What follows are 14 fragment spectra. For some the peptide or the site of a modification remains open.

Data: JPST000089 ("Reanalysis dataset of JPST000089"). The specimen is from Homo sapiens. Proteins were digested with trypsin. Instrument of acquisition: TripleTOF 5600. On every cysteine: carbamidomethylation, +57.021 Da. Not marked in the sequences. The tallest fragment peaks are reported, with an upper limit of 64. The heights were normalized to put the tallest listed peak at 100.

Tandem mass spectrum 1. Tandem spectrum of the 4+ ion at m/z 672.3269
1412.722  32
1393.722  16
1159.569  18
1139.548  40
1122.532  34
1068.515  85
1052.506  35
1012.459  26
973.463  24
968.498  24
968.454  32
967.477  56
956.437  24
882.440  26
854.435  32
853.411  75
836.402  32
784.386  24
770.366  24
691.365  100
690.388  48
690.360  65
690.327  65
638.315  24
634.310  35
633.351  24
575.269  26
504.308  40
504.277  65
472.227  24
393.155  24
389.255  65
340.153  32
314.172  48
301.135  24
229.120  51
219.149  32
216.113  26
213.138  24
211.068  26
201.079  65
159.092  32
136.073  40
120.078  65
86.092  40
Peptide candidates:
1. AEILGNWNMFVGSQATNYGEDLTR (fairly confident, 90%)
Peaks accounted for:
- 136.07: Y immonium
- 159.09: W immonium
- 201.08: b2
- 229.12: internal DL
- 301.14: internal NW
- 314.17: b3
- 389.26: y3
- 393.16: internal NMF
- 504.28: y4
- 634.31: y11++
- 690.33: y6
- 784.39: b7
- 836.40: y7-NH3
- 853.41: y7
- 967.48: y8
- 1012.46: b9-NH3
- 1068.52: y9
- 1122.53: y10-NH3
- 1139.55: y10
- 1159.57: b10-NH3

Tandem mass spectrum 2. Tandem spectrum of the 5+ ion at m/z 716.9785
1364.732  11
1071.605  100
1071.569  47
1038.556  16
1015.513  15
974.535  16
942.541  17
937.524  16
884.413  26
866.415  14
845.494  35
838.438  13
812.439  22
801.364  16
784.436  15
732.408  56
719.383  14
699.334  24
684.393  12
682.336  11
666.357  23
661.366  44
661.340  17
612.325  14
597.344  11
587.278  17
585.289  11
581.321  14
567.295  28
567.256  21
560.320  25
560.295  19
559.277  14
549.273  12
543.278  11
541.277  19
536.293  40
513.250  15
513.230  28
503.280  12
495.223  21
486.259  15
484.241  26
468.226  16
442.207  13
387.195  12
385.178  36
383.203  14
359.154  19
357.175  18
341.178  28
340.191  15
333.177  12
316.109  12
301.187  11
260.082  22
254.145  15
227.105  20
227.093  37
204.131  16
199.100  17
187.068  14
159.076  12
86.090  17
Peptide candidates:
1. GEETGIDVTLPTGEVTVPGVSGDVSLPEIATGGLEGK (fairly confident, 90%)
Peaks accounted for:
- 159.08: a2
- 187.07: b2
- 204.13: y2
- 316.11: b3
- 333.18: y3
- 340.19: internal LPE
- 341.18: internal PGVS
- 357.18: internal GGLE
- 359.15: internal VSGD
- 385.18: internal PTGE
- 484.24: internal PTGEV
- 486.26: y5-NH3
- 503.28: y5
- 513.23: internal PGVSGD
- 536.29: y11++
- 543.28: y6-NH3
- 559.28: a6
- 560.30: y6
- 585.29: internal PTGEVT
- 587.28: b6
- 661.34: y7
- 732.41: y8
- 801.36: b8
- 845.49: y9
- 884.41: b9-H2O
- 974.54: y10
- 1015.51: b10
- 1071.57: y11

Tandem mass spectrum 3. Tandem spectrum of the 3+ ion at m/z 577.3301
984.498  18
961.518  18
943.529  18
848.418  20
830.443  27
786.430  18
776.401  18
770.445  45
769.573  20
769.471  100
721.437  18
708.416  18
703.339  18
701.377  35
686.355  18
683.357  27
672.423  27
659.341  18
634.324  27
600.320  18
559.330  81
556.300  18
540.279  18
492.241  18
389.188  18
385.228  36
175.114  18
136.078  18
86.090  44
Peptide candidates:
1. GLGCSLLFIPLGLVDR (fairly confident, 90%)
Peaks accounted for:
- 175.11: y1
- 385.23: y7++
- 559.33: y5
- 672.42: y6
- 683.36: b7-H2O
- 701.38: b7
- 769.47: y7
- 830.44: b8-H2O
- 848.42: b8
- 943.53: b9-H2O
- 961.52: b9

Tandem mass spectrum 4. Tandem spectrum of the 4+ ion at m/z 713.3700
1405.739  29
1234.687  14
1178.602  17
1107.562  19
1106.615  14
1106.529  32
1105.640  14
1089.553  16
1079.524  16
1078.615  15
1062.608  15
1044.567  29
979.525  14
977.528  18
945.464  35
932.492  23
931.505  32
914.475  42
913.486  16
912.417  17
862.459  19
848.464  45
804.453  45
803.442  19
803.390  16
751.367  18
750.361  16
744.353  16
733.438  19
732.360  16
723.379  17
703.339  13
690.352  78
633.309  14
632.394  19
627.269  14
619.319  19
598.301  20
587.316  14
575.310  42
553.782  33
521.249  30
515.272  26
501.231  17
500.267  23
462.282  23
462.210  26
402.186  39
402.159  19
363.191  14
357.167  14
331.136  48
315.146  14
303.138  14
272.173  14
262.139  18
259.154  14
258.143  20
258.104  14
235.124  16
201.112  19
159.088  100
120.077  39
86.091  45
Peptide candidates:
1. SGWALPPAPHSYINEWLQIDLGEEK (fairly confident, 90%)
Peaks accounted for:
- 258.14: y2-H2O
- 303.14: a3
- 315.15: internal GWA
- 331.14: b3
- 402.19: b4
- 462.21: y4
- 500.27: internal PPAPH
- 515.27: b5
- 575.31: y5
- 598.30: internal PHSYI
- 690.35: y6
- 803.39: y7
- 913.49: y8-H2O
- 914.48: y8-NH3
- 931.51: y8
- 1044.57: y9

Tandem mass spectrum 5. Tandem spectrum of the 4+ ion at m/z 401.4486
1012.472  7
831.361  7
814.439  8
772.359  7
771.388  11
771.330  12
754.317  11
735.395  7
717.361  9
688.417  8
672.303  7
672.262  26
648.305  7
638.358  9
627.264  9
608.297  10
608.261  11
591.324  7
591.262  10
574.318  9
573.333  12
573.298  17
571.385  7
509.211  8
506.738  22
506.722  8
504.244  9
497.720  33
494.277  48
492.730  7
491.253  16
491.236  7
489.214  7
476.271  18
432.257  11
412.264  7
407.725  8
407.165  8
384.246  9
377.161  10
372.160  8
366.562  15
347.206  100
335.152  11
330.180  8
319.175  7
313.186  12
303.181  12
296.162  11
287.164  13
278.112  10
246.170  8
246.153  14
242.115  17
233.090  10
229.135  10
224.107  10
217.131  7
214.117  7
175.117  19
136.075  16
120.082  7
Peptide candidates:
1. YNEQHVPGSPFTAR (confident, 99%)
Peaks accounted for:
- 120.08: F immonium
- 136.08: Y immonium
- 175.12: y1
- 229.14: y2-NH3
- 242.12: internal PGS
- 246.15: y2
- 278.11: b2
- 287.16: y5-H2O++
- 296.16: y5++
- 330.18: y3-NH3
- 347.21: y3
- 377.16: b6-H2O++
- 407.17: b3
- 407.73: y8-H2O++
- 476.27: y4-H2O
- 494.28: y4
- 497.72: b9-H2O++
- 506.72: b9++
- 509.21: internal NEQH
- 573.30: y5-H2O
- 574.32: y5-NH3
- 591.32: y5
- 672.26: b5
- 717.36: y7-H2O
- 735.40: y7
- 754.32: b6-NH3
- 771.33: b6
- 814.44: y8-H2O
- 1012.47: b9

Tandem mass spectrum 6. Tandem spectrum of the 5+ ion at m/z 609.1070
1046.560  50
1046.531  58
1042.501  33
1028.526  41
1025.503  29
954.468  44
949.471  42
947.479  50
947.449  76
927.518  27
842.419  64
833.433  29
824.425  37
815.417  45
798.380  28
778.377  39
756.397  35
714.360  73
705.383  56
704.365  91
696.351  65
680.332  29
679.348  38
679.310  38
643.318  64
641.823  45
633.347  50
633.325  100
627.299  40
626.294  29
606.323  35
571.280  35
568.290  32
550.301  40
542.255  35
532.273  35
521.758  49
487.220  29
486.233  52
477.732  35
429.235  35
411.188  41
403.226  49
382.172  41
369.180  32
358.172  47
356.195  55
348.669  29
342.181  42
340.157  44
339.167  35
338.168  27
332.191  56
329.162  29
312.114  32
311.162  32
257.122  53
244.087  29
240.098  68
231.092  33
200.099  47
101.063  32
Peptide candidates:
1. QQVEGTAQEAVSAAGAAAQQVVDQATEAGQK (fairly confident, 90%)
Peaks accounted for:
- 240.10: b2-NH3
- 257.12: b2
- 332.19: y3
- 339.17: b3-NH3
- 342.18: internal AAAQ
- 356.20: b3
- 358.17: internal GTAQ
- 403.23: y4
- 532.27: y5
- 542.26: b5
- 626.29: b6-NH3
- 633.33: y6
- 643.32: b6
- 696.35: b7-H2O
- 704.37: y7
- 714.36: b7
- 815.42: y8-NH3
- 824.43: b8-H2O
- 842.42: b8
- 947.45: y9
- 1028.53: y10-H2O
- 1042.50: b10
- 1046.53: y10

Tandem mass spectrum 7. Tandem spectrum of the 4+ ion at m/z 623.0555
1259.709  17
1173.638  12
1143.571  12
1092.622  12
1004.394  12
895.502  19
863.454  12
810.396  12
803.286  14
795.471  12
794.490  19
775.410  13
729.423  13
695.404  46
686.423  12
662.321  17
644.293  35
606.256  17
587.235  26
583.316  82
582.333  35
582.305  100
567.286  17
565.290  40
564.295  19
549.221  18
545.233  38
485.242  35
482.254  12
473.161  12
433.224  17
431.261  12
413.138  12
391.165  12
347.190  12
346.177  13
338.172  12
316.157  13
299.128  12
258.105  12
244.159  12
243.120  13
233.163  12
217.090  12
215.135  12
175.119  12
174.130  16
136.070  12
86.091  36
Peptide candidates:
1. EDGSFSFYSLPSGGYTVIPFYR (fairly confident, 90%)
Peaks accounted for:
- 175.12: y1
- 217.09: a2
- 243.12: y3++
- 338.17: y2
- 485.24: y3
- 545.23: internal FSFY
- 564.30: y4-H2O
- 565.29: y4-NH3
- 582.31: y4
- 695.40: y5
- 895.50: y7

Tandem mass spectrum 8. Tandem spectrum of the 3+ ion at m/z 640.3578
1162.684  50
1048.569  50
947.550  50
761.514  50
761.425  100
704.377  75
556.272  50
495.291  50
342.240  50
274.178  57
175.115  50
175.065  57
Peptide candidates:
1. SSGSAALLALTWTCLLVR (fairly confident, 90%)
Peaks accounted for:
- 175.07: b2
- 175.12: y1
- 274.18: y2
- 556.27: b7-H2O
- 761.43: y6
- 947.55: y7
- 1048.57: y8

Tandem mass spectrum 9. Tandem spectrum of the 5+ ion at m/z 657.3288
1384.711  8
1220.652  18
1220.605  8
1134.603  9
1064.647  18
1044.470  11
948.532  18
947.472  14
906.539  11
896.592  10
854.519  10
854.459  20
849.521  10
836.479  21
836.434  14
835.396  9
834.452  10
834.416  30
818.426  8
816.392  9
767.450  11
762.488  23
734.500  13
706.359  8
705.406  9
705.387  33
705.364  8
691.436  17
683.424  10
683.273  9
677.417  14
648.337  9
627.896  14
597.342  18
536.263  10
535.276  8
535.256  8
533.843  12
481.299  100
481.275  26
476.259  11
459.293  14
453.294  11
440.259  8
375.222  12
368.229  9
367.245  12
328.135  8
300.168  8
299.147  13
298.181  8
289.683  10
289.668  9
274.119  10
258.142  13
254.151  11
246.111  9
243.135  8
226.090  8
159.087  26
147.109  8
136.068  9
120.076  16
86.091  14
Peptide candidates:
1. RPLNPLASGQGTSEENTFYSWLEGLCVEK (confident, 99%)
Peaks accounted for:
- 147.11: y1
- 246.11: internal GTS
- 258.14: y2-H2O
- 289.67: b5++
- 367.25: b3
- 375.22: y3
- 453.29: a4
- 481.30: b4
- 535.26: y4
- 648.34: y5
- 691.44: b6
- 705.36: y6
- 762.49: b7
- 816.39: y13++
- 834.42: y7
- 849.52: b8
- 906.54: b9
- 947.47: y8
- 1220.61: y10

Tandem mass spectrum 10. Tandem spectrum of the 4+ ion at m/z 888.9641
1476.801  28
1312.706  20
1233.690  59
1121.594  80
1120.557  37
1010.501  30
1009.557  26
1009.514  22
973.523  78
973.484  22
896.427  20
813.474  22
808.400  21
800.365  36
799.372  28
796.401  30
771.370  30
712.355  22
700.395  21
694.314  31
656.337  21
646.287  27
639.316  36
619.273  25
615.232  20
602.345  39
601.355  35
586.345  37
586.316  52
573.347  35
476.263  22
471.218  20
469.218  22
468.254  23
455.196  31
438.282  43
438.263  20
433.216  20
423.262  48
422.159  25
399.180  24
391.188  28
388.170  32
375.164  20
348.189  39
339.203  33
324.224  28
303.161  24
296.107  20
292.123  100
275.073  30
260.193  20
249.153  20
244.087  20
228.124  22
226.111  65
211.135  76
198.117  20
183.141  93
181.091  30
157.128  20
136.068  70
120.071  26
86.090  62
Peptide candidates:
1. ALYQYCPIPIINYPQLENELFCNIYYLK (fairly confident, 90%)
Peaks accounted for:
- 157.13: a2
- 260.19: y2
- 348.19: b3
- 423.26: y3
- 476.26: b4
- 586.32: y4
- 639.32: b5
- 796.40: y6-NH3
- 799.37: b6
- 813.47: y6
- 896.43: b7
- 973.48: y7
- 1009.51: b8
- 1120.56: y8
- 1233.69: y9

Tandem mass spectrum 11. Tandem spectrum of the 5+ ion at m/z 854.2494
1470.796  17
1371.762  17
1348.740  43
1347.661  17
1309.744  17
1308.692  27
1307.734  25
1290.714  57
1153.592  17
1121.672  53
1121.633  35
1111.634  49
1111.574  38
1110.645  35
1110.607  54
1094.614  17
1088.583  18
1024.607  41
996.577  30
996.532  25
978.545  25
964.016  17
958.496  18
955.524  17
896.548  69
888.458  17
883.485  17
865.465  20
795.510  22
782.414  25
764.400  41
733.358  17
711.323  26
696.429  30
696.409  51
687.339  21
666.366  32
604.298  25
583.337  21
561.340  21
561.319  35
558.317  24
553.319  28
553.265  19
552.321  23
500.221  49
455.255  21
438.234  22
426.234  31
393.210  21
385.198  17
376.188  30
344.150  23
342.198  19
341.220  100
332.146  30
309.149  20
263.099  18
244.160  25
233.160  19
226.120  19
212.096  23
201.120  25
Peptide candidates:
1. TTEIIHSTLNPTWDQTIIFDEVEIYGEPQTVLQNPPK (confident, 99%)
Peaks accounted for:
- 226.12: internal PQ
- 244.16: y2
- 332.15: b3
- 341.22: y3
- 344.15: internal DEV
- 376.19: internal IFD
- 426.23: internal TLNP
- 438.23: y4-NH3
- 455.26: y4
- 500.22: internal PTWD
- 552.32: y10-H2O++
- 558.32: b5
- 561.32: y10++
- 583.34: y5
- 604.30: b11++
- 696.41: y6
- 764.40: b7-H2O
- 782.41: b7
- 795.51: y7
- 865.47: b8-H2O
- 883.49: b8
- 896.55: y8
- 978.55: b9-H2O
- 996.53: b9
- 1024.61: y9
- 1110.61: b10
- 1121.63: y10
- 1290.71: b12-H2O
- 1307.73: y12
- 1308.69: b12
- 1470.80: y13

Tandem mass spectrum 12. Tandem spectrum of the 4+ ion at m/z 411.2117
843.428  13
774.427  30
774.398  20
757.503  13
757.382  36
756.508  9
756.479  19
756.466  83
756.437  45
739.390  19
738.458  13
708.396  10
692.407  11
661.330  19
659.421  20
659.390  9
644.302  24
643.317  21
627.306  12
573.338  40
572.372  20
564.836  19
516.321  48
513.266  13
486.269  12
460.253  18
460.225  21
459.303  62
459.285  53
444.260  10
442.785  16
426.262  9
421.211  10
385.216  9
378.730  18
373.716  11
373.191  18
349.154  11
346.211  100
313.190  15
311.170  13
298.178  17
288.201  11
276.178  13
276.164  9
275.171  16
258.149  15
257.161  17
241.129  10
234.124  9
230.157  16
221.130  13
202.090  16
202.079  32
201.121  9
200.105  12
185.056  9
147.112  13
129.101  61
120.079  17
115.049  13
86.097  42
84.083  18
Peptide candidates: not identified

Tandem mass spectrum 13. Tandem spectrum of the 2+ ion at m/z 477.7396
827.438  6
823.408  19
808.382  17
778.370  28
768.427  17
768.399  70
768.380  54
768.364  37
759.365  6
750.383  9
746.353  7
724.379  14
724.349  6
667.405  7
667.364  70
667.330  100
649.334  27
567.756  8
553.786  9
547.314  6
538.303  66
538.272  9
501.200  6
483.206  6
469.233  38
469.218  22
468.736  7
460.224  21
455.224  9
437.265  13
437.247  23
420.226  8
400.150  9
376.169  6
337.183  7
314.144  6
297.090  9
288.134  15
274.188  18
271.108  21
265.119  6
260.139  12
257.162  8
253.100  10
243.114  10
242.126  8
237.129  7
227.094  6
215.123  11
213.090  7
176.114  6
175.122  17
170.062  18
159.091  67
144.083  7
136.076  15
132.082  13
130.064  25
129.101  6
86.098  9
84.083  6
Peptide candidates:
1. WTETYVR (fairly confident, 95%)
Peaks accounted for:
- 136.08: Y immonium
- 159.09: W immonium
- 175.12: y1
- 257.16: y2-NH3
- 260.14: a2
- 265.12: internal TY
- 274.19: y2
- 288.13: b2
- 420.23: y3-NH3
- 437.25: y3
- 468.74: precursor-H2O++
- 469.22: precursor-NH3++
- 538.30: y4
- 649.33: y5-H2O
- 667.33: y5
- 750.38: y6-H2O
- 768.38: y6

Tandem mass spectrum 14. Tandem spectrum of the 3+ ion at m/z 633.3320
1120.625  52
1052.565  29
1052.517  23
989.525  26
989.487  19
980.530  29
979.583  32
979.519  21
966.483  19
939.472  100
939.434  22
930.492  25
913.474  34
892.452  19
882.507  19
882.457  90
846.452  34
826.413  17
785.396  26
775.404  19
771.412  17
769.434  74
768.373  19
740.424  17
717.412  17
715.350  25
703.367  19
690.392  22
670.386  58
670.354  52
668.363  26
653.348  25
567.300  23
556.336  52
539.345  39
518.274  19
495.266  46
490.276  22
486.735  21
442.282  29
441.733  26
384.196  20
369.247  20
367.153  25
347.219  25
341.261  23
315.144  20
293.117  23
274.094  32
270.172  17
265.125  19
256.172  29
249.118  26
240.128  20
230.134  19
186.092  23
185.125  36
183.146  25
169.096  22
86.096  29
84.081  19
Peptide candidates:
1. ALAIYEGQLGPDNPNVAR (confident, 99%)
Peaks accounted for:
- 86.10: L/I immonium
- 185.13: b2
- 230.13: y4++
- 256.17: b3
- 341.26: a4
- 369.25: b4
- 384.20: y7-H2O++
- 441.73: y8++
- 518.27: y10-NH3++
- 556.34: y5
- 653.35: y6-NH3
- 670.35: y6
- 768.37: y7-NH3
- 785.40: y7
- 846.45: b8
- 882.46: y8
- 939.47: y9
- 1052.57: y10